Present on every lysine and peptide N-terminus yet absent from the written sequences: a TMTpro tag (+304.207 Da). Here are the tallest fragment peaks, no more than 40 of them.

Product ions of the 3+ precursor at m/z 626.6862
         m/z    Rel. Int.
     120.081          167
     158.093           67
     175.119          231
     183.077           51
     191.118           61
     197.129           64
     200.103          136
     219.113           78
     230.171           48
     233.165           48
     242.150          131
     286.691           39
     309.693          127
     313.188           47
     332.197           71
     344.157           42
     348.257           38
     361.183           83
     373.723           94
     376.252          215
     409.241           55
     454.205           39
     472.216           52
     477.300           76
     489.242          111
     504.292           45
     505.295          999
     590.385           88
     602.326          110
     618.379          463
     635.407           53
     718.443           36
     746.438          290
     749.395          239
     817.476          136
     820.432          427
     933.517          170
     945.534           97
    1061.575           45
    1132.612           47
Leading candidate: AELQAQIAFLQGER (99%)
Modified residues: only the fixed ones
Mass error: +1.9 ppm
Intensity explained: 88%
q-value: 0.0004
Residues the ladder does not order: G12-E13
Labelled peaks: 505.295 b2+, 618.379 b3+, 820.432 y7+, 746.438 b4+, 749.395 y6+, 175.119 y1+, 376.252 b1+, 933.517 y8+, 120.081 immonium F, 817.476 b5+, 200.103 internal QA, 242.150 internal LQ, 489.242 y4+, 602.326 y5+, 945.534 b6+, 590.385 a3+, 361.183 y3+, 219.113 internal AF, 477.300 a2+, 332.197 internal IAF, 158.093 y1-NH3+, 191.118 internal AF-CO, 472.216 y4-NH3+, 313.188 internal LQA, 1132.612 y10+, 1061.575 y9+, 344.157 y3-NH3+, 348.257 a1+, 718.443 a4+

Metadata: Organism: Rattus norvegicus. Conditions of this sample: material: whole brain. Protein digestion was performed with trypsin. Instrument: Orbitrap Fusion (fragmentation by HCD).